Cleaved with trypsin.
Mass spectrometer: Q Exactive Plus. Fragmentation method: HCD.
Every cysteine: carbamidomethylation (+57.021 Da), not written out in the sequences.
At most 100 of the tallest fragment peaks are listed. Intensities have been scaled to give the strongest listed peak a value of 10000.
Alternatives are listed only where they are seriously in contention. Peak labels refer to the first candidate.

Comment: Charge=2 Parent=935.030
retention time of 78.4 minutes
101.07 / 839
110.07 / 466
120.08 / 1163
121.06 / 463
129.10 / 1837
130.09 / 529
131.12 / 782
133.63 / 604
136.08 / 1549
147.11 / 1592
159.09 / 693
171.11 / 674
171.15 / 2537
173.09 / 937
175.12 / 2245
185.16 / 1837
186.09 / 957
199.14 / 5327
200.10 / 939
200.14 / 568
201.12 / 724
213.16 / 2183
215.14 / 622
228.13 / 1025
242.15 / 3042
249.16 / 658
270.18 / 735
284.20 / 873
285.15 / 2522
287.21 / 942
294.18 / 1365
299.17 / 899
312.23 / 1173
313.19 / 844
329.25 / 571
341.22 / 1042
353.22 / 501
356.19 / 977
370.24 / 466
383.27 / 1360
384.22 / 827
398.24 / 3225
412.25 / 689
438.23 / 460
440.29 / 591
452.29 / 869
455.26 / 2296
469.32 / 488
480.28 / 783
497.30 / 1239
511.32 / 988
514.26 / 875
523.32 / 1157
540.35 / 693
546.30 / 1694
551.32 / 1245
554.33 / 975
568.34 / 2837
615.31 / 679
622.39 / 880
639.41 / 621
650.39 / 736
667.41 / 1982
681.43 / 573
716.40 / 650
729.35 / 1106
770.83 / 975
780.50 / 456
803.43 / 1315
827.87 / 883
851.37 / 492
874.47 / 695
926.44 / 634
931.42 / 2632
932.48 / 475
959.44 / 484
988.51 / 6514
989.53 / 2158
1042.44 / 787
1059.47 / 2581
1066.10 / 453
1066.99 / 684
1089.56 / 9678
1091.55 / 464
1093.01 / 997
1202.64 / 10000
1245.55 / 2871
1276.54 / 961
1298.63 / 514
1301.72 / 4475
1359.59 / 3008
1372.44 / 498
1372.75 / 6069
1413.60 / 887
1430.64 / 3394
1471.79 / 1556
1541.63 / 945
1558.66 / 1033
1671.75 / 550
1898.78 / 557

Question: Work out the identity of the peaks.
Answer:
ion	m/z
y1 +R	175.12
y6	546.30
y8 +GI	716.40
y9 +S	803.43
y10 +A	874.47
y12 +GG	988.51
y13 +T	1089.56
y14 +I	1202.64
y15 +V	1301.72
y16 +A	1372.75
b2 +LV	213.16
b3 +G	270.18
b4 +Q	398.24
b5 +V	497.30
b6 +A	568.34
b7 +V	667.41
b8 +I	780.50
b5-NH3	480.28
b6-NH3	551.32
b7-NH3	650.39
a2	185.16
a4	370.24
a5	469.32
a6	540.35
internal VA	171.11
internal AT	173.09
internal GQ	186.09
internal GAA	200.10
internal QV-CO	200.14
internal IT	215.14
internal QV	228.13
internal IGA	242.15
internal AVI	284.20
internal VGQ	285.15
internal QVA	299.17
internal IGAA	313.19
internal GQVA	356.19
internal VAVI	383.27
internal VGQV	384.22
Imm-Q	101.07

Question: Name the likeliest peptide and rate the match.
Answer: LVGQVAVITGGASGIGAATAR
Assignment confidence: confident
Looks chimeric with: VVIQANWQSDNTGYFK, charge 2, m/z 935.46; its peaks: y1 147.11, b2 199.14, y2 294.18, b3 312.23, b4 440.29, b5 511.32, y4 514.26, y5 615.31, y9 1059.47, y10 1245.55, y11 1359.59